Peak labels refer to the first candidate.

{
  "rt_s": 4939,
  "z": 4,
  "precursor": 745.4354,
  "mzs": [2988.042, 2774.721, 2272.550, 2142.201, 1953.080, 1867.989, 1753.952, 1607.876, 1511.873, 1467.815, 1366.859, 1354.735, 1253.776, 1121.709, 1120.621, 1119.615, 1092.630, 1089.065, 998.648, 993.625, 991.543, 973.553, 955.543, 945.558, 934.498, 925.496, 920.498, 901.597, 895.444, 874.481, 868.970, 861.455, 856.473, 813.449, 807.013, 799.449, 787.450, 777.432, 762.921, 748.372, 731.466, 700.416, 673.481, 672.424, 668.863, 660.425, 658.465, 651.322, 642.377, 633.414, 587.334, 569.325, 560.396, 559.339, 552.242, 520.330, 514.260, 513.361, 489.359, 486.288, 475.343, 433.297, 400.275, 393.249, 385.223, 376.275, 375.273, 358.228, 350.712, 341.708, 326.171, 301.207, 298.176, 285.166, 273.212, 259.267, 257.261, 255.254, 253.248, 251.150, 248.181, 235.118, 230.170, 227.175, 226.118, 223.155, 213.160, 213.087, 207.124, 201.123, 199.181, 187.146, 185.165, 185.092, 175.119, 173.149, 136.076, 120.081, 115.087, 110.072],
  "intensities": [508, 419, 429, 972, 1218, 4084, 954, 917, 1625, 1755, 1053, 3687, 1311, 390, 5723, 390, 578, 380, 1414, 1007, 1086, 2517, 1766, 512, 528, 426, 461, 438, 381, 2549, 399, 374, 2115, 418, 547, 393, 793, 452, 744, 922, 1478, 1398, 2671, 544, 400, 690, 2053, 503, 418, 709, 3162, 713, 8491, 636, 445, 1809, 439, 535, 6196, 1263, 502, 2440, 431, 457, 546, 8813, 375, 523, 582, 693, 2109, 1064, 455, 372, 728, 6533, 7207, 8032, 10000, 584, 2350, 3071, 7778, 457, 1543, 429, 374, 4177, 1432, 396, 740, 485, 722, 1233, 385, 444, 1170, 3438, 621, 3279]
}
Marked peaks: {"376.275": "y1 +K(+229.16)", "489.359": "y2 +I", "560.396": "y3 +A", "673.481": "y4 +I", "901.597": "y6 +DL", "998.648": "y7 +P", "301.207": "b1 +(+229.16)-A", "358.228": "b2 +G", "486.288": "b3 +Q", "587.334": "b4 +T", "700.416": "b5 +I", "787.450": "b6 +S", "874.481": "b7 +S", "973.553": "b8 +V", "1120.621": "b9 +F", "1354.735": "b11 +PH", "1467.815": "b12 +L", "762.921": "b13++ +G", "813.449": "b14++ +T", "1753.952": "b15 +Q", "1867.989": "b16 +N", "934.498": "b16++", "569.325": "b4-H2O", "856.473": "b7-H2O", "955.543": "b8-H2O", "668.863": "b11-H2O++", "1607.876": "b14-H2O", "868.970": "b15-NH3++", "925.496": "b16-H2O++", "273.212": "a1", "559.339": "a4", "672.424": "a5", "945.558": "a8", "1092.630": "a9", "185.092": "PD-CO internal", "199.181": "LI-CO internal", "201.123": "IS internal", "207.124": "PH-CO internal", "213.087": "PD internal", "223.155": "HL-CO internal", "227.175": "LI internal", "235.118": "PH internal", "251.150": "HL internal", "326.171": "LPD internal", "110.072": "Imm-H", "120.081": "Imm-F", "230.170": "intact tag"}
Plausible peptides:
  (+229.16)-AGQTISSVFPHLGTQNLPDLIAIK(+229.16) (confidence 99%)
PTMs: a TMT 6/10/11-plex tag on the N-terminus and a TMT 6/10/11-plex tag on K24
Chemical formula: C130[13C]8H226N32[15N]2O38
Precursor mass error: +4.0 ppm
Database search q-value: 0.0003
Neutral mass: 2977.712 Da

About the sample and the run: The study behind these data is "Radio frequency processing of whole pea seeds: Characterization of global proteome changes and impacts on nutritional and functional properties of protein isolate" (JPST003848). Taxon: Lathyrus oleraceus subsp. oleraceus. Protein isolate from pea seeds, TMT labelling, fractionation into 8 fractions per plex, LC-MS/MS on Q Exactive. The sample: material: seed protein isolate. The proteins were cleaved with trypsin. The instrument used was Q Exactive.